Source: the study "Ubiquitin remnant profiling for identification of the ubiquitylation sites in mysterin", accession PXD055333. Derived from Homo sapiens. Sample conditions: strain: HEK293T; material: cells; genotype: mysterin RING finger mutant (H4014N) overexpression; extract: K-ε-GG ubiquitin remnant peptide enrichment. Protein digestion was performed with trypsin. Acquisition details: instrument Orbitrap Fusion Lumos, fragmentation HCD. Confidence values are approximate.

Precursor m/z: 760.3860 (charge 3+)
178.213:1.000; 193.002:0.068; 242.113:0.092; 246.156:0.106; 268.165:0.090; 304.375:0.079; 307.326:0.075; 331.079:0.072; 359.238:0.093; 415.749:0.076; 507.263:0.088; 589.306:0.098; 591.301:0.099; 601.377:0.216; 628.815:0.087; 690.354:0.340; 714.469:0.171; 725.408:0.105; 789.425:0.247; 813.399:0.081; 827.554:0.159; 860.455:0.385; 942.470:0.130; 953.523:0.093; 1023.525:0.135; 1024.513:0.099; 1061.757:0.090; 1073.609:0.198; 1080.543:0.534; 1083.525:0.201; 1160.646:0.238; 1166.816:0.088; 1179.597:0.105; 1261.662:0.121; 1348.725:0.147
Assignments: internal-PAV 268.165, y4 589.306, y5 690.354, b8 725.408, y6 789.425, y15^2+ 813.399, y7 860.455, b10 942.470, y8 1023.525, b20^2+ 1024.513, y9 1080.543, y21^2+ 1083.525, y10 1179.597
Proposed sequence: LPAVSSVAC[Carbamidomethyl]GASVGYAVTK[GG]DGR
Probability correct: 0.99
Lower-ranked matches: -
Modifications: carbamidomethylation on C9 and a diglycine remnant of ubiquitin on K19 | Error: -0.6 ppm | Intensity explained: 42% | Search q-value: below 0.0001 | From protein: Regulator of chromosome condensation (RCC1, P18754) | Organism: Homo sapiens | Measured neutral mass: 2278.136 Da | Residues the ladder does not order: P2-V7, C9-G10, A11-S12, K19-D20, G21-R22